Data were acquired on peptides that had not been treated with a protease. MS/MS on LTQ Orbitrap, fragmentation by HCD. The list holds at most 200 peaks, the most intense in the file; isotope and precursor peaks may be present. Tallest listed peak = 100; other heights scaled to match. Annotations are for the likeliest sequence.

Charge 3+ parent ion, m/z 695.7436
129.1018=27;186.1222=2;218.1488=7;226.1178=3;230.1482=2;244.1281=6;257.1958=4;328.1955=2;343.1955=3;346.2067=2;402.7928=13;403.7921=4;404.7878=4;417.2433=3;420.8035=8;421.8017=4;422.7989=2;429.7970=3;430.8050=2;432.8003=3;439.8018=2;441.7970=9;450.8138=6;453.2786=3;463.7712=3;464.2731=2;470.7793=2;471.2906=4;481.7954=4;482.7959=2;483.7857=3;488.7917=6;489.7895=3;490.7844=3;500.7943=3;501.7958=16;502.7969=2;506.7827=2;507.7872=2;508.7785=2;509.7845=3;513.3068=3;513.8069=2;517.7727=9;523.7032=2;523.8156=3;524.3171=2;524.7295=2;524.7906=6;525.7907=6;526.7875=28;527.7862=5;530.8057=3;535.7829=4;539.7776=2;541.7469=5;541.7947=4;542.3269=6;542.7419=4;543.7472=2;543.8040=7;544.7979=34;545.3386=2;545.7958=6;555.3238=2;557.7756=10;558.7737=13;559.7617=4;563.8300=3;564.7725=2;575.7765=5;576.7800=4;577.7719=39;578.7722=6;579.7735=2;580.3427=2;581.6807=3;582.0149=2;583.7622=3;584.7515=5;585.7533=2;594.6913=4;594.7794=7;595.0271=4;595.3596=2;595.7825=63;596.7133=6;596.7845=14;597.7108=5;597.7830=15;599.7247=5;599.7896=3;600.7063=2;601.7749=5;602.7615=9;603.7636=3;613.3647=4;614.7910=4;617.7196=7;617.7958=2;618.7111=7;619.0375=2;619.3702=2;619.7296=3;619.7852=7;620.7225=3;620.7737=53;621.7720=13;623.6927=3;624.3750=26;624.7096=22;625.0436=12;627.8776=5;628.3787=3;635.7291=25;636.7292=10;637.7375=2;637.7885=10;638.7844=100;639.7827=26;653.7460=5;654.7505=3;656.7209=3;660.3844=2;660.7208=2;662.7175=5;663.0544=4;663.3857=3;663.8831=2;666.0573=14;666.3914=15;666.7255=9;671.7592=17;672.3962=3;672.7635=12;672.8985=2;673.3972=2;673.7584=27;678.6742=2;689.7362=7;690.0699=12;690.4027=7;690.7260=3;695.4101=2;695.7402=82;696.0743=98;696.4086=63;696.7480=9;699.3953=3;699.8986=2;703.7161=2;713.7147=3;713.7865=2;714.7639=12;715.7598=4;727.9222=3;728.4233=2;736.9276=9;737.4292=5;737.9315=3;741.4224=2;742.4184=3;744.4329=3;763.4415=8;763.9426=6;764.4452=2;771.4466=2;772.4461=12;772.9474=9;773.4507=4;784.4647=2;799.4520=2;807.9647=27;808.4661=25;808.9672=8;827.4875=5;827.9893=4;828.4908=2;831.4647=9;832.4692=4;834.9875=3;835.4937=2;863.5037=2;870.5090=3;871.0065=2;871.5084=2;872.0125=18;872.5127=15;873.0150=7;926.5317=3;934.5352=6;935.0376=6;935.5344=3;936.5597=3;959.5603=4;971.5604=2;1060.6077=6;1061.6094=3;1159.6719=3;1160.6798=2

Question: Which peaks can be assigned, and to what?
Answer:
218.1488	y(2)
328.1955	y(3)-H2O
343.1955	b(3)
346.2067	y(3)
417.2433	y(4)
453.2786	b(4)-H2O
463.7712	b(10) 2+
464.2731	b(10) 2+ isotope
471.2906	b(4)
513.3068	b(11) 2+
513.8069	b(11) 2+ isotope
530.8057	y(10) 2+
542.3269	b(5)
545.3386	y(5)
563.8300	b(12) 2+
580.3427	y(11) 2+
581.6807	y(18) 3+
582.0149	y(18) 3+ isotope
613.3647	b(6)
624.3750	y(19) 3+
624.7096	y(19) 3+ isotope
625.0436	y(19) 3+ 2nd isotope
627.8776	b(13) 2+
628.3787	b(13) 2+ isotope
662.7175	y(20) 3+
663.0544	y(20) 3+ isotope
663.3857	y(20) 3+ 2nd isotope
689.7362	precursor-H2O 3+
690.0699	precursor-NH3 3+
690.4027	precursor-NH3 3+ isotope
695.7402	precursor 3+
696.0743	precursor 3+ isotope
696.4086	precursor 3+ 2nd isotope
696.7480	precursor 3+ 3rd isotope
727.9222	y(15)-H2O 2+
728.4233	y(15)-H2O 2+ isotope
736.9276	y(15) 2+
737.4292	y(15) 2+ isotope
737.9315	y(15) 2+ 2nd isotope
741.4224	b(8)
744.4329	y(7)
763.4415	y(16)-H2O 2+
763.9426	y(16)-H2O 2+ isotope
764.4452	y(16)-H2O 2+ 2nd isotope
772.4461	y(16) 2+
772.9474	y(16) 2+ isotope
773.4507	y(16) 2+ 2nd isotope
799.4520	y(17)-NH3 2+
807.9647	y(17) 2+
808.4661	y(17) 2+ isotope
808.9672	y(17) 2+ 2nd isotope
831.4647	y(8)
832.4692	y(8) isotope
834.9875	b(17) 2+
835.4937	b(17) 2+ isotope
863.5037	y(18)-NH3 2+
870.5090	b(18) 2+
871.0065	b(18) 2+ isotope
871.5084	b(18) 2+ 2nd isotope
872.0125	y(18) 2+
872.5127	y(18) 2+ isotope
873.0150	y(18) 2+ 2nd isotope
926.5317	b(10)
934.5352	b(19) 2+
935.0376	b(19) 2+ isotope
935.5344	b(19) 2+ 2nd isotope
959.5603	y(9)
1060.6077	y(10)
1061.6094	y(10) isotope
1159.6719	y(11)
1160.6798	y(11) isotope

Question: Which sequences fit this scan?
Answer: VDKKAAGAGKVTKSAQKAQKA - firm, 99%